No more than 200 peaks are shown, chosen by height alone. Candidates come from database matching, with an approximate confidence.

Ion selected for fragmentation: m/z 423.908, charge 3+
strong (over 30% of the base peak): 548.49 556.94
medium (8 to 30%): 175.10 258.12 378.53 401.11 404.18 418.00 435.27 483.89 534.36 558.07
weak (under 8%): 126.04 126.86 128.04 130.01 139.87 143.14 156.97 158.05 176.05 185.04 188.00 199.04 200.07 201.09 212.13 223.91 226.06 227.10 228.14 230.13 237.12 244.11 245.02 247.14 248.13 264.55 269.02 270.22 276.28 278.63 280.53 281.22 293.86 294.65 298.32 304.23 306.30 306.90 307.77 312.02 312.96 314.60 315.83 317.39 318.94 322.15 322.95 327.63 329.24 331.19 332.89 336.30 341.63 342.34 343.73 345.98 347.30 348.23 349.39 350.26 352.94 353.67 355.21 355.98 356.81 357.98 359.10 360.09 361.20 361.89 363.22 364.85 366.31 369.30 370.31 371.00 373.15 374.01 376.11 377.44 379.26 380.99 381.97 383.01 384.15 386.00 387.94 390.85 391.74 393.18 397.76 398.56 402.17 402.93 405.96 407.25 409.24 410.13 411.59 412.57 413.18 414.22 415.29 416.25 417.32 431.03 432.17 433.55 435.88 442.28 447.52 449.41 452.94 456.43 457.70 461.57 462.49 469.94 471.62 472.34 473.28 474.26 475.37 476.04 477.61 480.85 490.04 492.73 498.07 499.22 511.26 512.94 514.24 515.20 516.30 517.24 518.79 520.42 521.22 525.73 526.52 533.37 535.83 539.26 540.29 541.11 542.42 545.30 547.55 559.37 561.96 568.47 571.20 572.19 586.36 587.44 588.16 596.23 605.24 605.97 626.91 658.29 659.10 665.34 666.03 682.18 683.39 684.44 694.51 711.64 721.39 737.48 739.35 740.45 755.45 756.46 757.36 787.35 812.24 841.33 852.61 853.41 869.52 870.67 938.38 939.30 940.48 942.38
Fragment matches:
- y1-NH3, 158.05
- y1, 175.10
- b2++ or y4++, 258.12
- b1, 359.10
- b1 isotope, 360.09
- y7++ or b5++, 378.53
- y3-NH3, 384.15
- y3, 401.11
- y3 isotope, 402.17
- precursor-H2O+++, 418.00
- b6++, 435.27
- y8++, 456.43
- b7++, 483.89
- b2, 515.20
- b2 isotope, 516.30
- b8++, 548.49
- y5, 571.20
- y5 isotope, 572.19
- y7, 755.45
Suggested sequence: (tmt)-ERPSGIPER, very strong, 99%
PTMs: a TMT 6/10/11-plex tag on the N-terminus; Bonds covered: 6 of 8; Observed mass: 1268.702 Da

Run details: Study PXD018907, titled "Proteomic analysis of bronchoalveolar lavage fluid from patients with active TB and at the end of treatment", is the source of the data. Species of origin: Homo sapiens. Conditions of this sample: material: bronchoalveolar lavage fluid supernatant; mixed groups: active TB pretreatment and end of treatment in one TMT set; extract: albumin and IgG depleted, C18 StageTip fractionated peptides; fraction: fraction 2. Digestion: trypsin. Precursors were fragmented using CID; instrument: Orbitrap Fusion Lumos. Fragment m/z values are accurate only to about 0.5.